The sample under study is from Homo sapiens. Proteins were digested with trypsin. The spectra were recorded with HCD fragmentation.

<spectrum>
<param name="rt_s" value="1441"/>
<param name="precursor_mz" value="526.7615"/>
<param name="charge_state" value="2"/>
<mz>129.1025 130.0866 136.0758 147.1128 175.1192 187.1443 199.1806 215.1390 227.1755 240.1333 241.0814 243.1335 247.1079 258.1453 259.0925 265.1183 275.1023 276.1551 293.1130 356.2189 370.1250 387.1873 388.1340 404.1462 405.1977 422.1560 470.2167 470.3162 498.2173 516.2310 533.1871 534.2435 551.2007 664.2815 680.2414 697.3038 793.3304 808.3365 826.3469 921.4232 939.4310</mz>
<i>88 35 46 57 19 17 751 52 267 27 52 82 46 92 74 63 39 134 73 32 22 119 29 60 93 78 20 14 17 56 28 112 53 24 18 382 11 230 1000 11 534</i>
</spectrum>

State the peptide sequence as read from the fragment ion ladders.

With m/z 526.7615 and charge 2+, the precursor has a neutral mass of 1051.508 Da.

y series (read from the C-terminus; start 19.018, water plus a proton):
y1 147.1128: +128.0950 = K
y2 276.1551: +129.0423 = maybe E
y3 405.1977: +129.0426 = E
y4 534.2435: +129.0458 = E
y5 697.3038: +163.0603 = Y
y6 826.3469: +129.0431 = E
y7 939.4310: +113.0841 = L/I
From the final y ion to the whole peptide (MH+): 113.08 = L/I

From the N-terminus, the b series, with one proton (1.007) as its origin:
b2 227.1755: +226.1682 = maybe L/I + L/I
b3 356.2189: +129.0434 = E

Combined: LLEYEE[129.0423 Da]K. These steps give only the mass of each gap. Each L may be isoleucine.

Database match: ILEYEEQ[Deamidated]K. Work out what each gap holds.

The gap of 129.0423 is Q[Deamidated], calculated 129.043.
The whole peptide comes to 1051.507 Da, against 1051.508 measured.

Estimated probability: 0.99
Peak identities: 129.10 y1-H2O | 130.09 y1-NH3 | 136.08 imm. Y | 147.11 y1 | 199.18 a2 | 215.14 internal LE-CO | 227.18 b2 | 241.08 internal EE-H2O | 243.13 internal LE | 258.15 y2-H2O | 259.09 internal EE | 265.12 internal EY-CO | 275.10 internal EY-H2O | 276.16 y2 | 293.11 internal EY | 356.22 b3 | 370.13 internal EEQ[Deamidated]-H2O | 387.19 y3-H2O | 388.13 internal EEQ[Deamidated] | 404.15 internal EYE-H2O | 405.20 y3 | 422.16 internal EYE | 470.22 y7^2 | 516.23 y4-H2O | 534.24 y4 | 551.20 internal EYEE | 697.30 y5 | 808.34 y6-H2O | 826.35 y6 | 921.42 y7-H2O | 939.43 y7